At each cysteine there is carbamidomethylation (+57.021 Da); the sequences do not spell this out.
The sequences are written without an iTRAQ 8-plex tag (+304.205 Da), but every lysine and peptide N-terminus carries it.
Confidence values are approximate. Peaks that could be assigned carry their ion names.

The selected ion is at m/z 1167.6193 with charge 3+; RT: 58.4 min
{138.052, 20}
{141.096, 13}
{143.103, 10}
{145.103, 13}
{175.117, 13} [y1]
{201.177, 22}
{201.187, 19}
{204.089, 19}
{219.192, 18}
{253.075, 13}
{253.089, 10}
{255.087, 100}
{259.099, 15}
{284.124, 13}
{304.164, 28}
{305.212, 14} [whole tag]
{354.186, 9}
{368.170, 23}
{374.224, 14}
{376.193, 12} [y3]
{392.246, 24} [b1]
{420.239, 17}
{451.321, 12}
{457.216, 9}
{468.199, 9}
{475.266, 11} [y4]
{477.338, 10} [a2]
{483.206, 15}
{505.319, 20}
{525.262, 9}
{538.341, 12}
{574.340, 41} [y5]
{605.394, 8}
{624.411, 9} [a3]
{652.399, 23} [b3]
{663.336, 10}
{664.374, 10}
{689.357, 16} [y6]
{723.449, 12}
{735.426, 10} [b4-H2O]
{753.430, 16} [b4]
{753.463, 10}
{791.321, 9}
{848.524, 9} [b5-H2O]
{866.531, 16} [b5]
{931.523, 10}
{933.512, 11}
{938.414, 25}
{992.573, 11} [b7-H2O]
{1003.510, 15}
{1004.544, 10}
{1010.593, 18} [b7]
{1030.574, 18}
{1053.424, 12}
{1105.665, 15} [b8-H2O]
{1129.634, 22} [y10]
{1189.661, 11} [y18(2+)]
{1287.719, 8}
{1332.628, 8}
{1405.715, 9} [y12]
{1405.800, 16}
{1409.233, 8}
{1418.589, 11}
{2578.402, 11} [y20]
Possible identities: {"SLFTIGSLPSNKLEFEVVLEDVVSNR": "99%"}
Modifications: only the fixed ones; Elemental formula: C144[13C]14H258N38[15N]2O48; Calculated monoisotopic mass: 3499.9388 Da; Precursor mass error: -29.3 ppm; Share of listed intensity explained: 32%; Backbone bonds with an ion: 14 of 25; Protein match: Protein argonaute (Ahy_B04g068985, A0A444ZB98); Protein positions: 126-151; Residues whose order the peaks leave open: L2-F3, P9-E14, F15-E16, V17-E20, S24-N25

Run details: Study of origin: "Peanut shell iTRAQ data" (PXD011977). The origin of the sample is Arachis hypogaea. Sample conditions: run type: fraction series; material: shell; extract: high-pH reversed-phase peptide fraction; itraq channels: mixed treatment conditions. The digesting enzyme was trypsin. Mass spectrometer: TripleTOF 5600.